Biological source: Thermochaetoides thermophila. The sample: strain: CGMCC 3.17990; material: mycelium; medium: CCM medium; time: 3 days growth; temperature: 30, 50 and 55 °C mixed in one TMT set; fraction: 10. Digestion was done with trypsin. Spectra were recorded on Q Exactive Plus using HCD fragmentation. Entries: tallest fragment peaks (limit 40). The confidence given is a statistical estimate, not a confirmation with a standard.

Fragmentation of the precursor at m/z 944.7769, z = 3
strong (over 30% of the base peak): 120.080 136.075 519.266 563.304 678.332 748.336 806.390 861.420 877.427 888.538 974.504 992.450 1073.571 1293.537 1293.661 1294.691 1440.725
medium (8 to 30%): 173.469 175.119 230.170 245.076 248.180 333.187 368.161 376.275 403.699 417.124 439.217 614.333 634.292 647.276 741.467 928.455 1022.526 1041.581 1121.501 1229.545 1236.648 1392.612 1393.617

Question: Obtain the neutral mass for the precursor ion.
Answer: Using (m/z − 1.00728) × 3, the mass is 2831.309 Da.

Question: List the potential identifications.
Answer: (+229.16)-M(+15.99)SVDQADEDGVFGYVLLNDWSAR
P(correct): 99%

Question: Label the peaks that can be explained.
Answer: 175.119: y1 | 333.187: y3 | 519.266: y4 | 634.292: y5 | 748.336: y6 | 861.420: y7 | 974.504: y8 | 1073.571: y9 | 1293.661: y11 | 1440.725: y12 | 563.304: b3 | 678.332: b4 | 806.390: b5 | 877.427: b6 | 992.450: b7 | 1121.501: b8 | 1293.537: b10 | 1392.612: b11 | 614.333: b4-CH4SO | 928.455: b7-CH4SO | 1229.545: b10-CH4SO | 245.076: internal-DE | 368.161: internal-FGY | 417.124: internal-DEDG | 120.080: Imm-F | 136.075: Imm-Y | 230.170: cleaved tag | 1393.617: b11 iso1

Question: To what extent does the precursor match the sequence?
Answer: The calculated m/z comes out at 944.7831, for an error of -6.6 ppm.

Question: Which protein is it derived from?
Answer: Fumarylacetoacetase (CTHT_0044780, G0S971, Chaetomium thermophilum), residues 231 to 253.

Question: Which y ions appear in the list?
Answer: y1, y3, y4, y5, y6, y7, y8, y9, y11 and y12.